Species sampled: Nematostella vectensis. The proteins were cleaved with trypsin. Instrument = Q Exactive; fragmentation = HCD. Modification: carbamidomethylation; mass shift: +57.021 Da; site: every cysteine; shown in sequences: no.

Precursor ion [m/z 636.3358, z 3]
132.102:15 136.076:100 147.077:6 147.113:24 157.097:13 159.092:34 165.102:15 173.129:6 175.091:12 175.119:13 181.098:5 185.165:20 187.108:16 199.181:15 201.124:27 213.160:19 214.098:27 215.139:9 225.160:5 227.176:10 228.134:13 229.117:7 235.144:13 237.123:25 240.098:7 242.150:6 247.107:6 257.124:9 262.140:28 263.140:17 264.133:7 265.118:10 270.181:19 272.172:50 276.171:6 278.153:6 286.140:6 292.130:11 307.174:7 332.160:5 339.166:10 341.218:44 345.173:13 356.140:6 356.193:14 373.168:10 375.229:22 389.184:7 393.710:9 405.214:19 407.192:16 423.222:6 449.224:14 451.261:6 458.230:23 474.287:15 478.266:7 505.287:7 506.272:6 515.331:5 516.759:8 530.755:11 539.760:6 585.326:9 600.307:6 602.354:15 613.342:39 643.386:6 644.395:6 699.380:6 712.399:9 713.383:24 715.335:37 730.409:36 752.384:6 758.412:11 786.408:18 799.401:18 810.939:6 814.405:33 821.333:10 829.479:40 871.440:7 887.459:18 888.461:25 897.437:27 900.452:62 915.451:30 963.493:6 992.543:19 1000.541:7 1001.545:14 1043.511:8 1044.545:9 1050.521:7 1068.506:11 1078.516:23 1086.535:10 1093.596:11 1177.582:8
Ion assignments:
147.11 y1
262.14 y2
375.23 y3
474.29 y4
602.35 y5
730.41 y6
829.48 y7
992.54 y8
1093.60 y9
286.14 b5++
715.34 b7
814.41 b8
915.45 b9
458.23 b9++
1078.52 b10
539.76 b10++
1177.58 b11
585.33 y5-NH3
712.40 y6-H2O
713.38 y6-NH3
897.44 b9-H2O
449.22 b9-H2O++
530.76 b10-H2O++
786.41 a8
887.46 a9
1050.52 a10
341.22 internal QVI
356.19 internal VQQ
136.08 imm(Y)
Sequence: DTRPTSGVTYVQQVIDK 0.99
Mods: none | Chemical formula: C82H135N23O29 | Backbone bonds with an ion: 11 of 16 | Protein: 2,3-bisphosphoglycerate-independent phosphoglycerate mutase (NEMVEDRAFT_v1g183697, A7RZB7) | Location: 158-174 | Protein's organism: Nematostella vectensis | Observed mass: 1905.986 Da